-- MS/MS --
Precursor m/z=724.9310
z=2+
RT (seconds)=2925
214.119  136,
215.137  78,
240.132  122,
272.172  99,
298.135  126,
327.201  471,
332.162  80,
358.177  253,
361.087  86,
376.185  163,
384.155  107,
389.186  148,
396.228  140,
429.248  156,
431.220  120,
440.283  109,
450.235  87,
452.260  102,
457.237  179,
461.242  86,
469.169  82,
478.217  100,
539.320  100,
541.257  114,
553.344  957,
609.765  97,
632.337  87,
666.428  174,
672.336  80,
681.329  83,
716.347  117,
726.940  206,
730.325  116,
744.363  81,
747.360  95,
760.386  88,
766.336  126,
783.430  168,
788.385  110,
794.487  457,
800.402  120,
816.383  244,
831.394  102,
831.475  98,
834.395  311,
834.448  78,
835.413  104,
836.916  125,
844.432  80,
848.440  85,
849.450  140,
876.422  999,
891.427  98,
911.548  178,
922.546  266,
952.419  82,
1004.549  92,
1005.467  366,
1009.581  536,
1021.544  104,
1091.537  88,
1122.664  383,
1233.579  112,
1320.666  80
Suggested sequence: NVLLSQGALPPLAR, probability 0.99
Modifications: none; Calculated monoisotopic mass: 1447.8511 Da; Precursor error: -2.5 ppm; Share of listed intensity explained: 33%; Backbone bonds with an ion: 7 of 13; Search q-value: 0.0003; Neutral mass: 1447.847 Da; Order not fixed by the main ion series: N1-V2, G7-A8, P10-R14
Annotated peaks:
* 553.344 = y5
* 666.428 = y6
* 794.487 = y8
* 922.546 = y9
* 1009.581 = y10
* 1122.664 = y11
* 214.119 = b2
* 327.201 = b3
* 440.283 = b4
* 783.430 = b8

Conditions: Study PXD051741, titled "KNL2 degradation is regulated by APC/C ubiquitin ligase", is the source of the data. The sample comes from Arabidopsis thaliana. Sample conditions: extract: IgG bead affinity purification, in-gel tryptic digest. Enzyme used for proteolysis: trypsin. MS/MS acquired on maXis.